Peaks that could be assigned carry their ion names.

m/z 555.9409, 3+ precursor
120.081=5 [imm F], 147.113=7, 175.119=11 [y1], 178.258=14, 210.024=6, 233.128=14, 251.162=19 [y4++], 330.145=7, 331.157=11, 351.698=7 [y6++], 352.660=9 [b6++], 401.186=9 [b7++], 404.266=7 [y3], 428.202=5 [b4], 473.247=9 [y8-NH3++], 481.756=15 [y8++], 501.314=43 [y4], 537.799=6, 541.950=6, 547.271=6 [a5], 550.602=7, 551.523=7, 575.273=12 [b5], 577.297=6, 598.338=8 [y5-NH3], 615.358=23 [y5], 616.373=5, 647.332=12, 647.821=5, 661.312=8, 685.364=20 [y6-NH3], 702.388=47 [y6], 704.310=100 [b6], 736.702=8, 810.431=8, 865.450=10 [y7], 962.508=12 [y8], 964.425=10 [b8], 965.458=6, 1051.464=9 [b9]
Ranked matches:
#1 [+43.0058]-GGNRFEPYSNPTKR [0.85]
Mods: carbamylation on the N-terminus; Bond coverage: 9 of 13; Measured neutral mass: 1664.801 Da; Residues the ladder does not order: G1-R4, T12-K13

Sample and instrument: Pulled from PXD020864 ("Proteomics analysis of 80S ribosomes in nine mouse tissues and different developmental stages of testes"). This one is from Mus musculus. The study profiles the protein composition of 80S monosomes purified from nine adult mouse tissues to look for tissue-specific ribosome heterogeneity. It also profiles testes at 1, 2, 3 and 4 weeks after birth to follow ribosome composition during testis development. Sample details: material: testis; time: 4 weeks postnatal; extract: 80S ribosome (monosome) proteins. The digest was prepared with trypsin. Acquisition: HCD on Orbitrap Fusion Lumos.